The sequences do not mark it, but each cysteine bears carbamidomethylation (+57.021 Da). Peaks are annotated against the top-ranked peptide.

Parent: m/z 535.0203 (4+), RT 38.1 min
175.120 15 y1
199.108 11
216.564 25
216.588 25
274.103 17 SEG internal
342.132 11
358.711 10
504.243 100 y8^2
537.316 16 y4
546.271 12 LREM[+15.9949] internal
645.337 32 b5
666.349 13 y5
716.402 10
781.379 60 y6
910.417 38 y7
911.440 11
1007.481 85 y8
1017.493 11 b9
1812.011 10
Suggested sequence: VLREM[+15.9949]VSEGLPEDEAYKR 0.90
Precursor mass error: -0.0 ppm | Bond coverage: 8 of 17 | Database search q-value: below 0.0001 | Protein's organism: Streptococcus mutans | Neutral mass: 2136.052 Da | Residues the ladder does not order: V1-M5, V6-G9, A15-K17

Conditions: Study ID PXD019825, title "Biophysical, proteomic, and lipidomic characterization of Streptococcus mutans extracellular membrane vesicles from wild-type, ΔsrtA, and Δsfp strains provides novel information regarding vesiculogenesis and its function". The sample under study is from Streptococcus mutans serotype C. Sample details: material: cytoplasmic membrane; medium: Terleckyj defined medium; genotype: srtA deletion. Enzymatic digestion was performed using trypsin. Which instrument? Q Exactive HF.